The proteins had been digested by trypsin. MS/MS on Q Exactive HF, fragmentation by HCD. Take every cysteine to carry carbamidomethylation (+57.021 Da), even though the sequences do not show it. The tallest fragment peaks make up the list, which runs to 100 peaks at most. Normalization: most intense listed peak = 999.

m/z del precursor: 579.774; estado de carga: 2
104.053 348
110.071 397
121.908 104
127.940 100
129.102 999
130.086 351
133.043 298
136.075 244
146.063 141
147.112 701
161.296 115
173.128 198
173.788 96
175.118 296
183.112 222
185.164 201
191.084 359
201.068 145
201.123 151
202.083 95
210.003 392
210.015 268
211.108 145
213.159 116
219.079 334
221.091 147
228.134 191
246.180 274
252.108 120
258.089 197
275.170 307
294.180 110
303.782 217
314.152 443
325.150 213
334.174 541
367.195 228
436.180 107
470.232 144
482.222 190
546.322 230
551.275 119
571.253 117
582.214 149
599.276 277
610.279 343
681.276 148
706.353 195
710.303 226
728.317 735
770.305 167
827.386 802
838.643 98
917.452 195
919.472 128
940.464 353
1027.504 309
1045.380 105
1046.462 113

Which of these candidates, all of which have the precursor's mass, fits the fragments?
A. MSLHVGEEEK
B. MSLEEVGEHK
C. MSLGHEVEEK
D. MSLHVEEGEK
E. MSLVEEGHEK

E, which is MSLVEEGHEK.

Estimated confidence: firm, 99%
Fragment matches:
147.112 → y1
470.232 → y4
599.276 → y5
728.317 → y6
827.386 → y7
940.464 → y8
1027.504 → y9
219.079 → b2
129.102 → y1-H2O
130.086 → y1-NH3
710.303 → y6-H2O
201.068 → b2-H2O
314.152 → b3-H2O
191.084 → a2
173.128 → SL-CO internal
183.112 → SL-H2O internal
185.164 → LV-CO internal
201.123 → SL internal
213.159 → LV internal
104.053 → M immonium
110.071 → H immonium